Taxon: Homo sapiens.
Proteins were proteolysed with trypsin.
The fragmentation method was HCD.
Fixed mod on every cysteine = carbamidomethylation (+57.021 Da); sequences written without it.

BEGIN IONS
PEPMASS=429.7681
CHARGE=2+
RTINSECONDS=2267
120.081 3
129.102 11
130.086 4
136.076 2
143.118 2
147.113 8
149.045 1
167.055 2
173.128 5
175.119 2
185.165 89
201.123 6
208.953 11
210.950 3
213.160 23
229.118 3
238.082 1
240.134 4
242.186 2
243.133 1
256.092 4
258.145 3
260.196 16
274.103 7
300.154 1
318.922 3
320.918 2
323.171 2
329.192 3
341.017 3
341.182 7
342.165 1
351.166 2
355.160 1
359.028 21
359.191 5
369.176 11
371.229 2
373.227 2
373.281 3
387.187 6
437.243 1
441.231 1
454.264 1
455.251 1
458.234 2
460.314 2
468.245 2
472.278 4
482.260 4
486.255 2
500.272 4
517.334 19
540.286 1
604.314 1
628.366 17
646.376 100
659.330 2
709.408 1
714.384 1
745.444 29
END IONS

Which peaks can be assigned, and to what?
y6 (646.376) | a2 (185.165) | y7 (745.444) | b2 (213.160) | y5 (517.334) | y6-H2O (628.366) | y2 (260.196) | y1-H2O (129.102) | y1 (147.113) | Q[Deamidated]GS internal (274.103) | Q[Deamidated]GSI internal (387.187) | SI internal (201.123) | SI-CO internal (173.128) | Q[Deamidated]GS-H2O internal (256.092) | y1-NH3 (130.086) | GSI-H2O internal (240.134) | y3 (373.281) | VQ[Deamidated] internal (229.118) | GSI internal (258.145) | y4 (460.314) | y2-H2O (242.186) | b5-H2O (468.245) | GSIL internal (371.229) | b5 (486.255) | y7^2 (373.227)

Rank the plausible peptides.
LVQ[Deamidated]GSILK (0.99)

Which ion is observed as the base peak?
m/z 646.376 represents y6, namely the last 6 residues (QGSILK), charge 1+.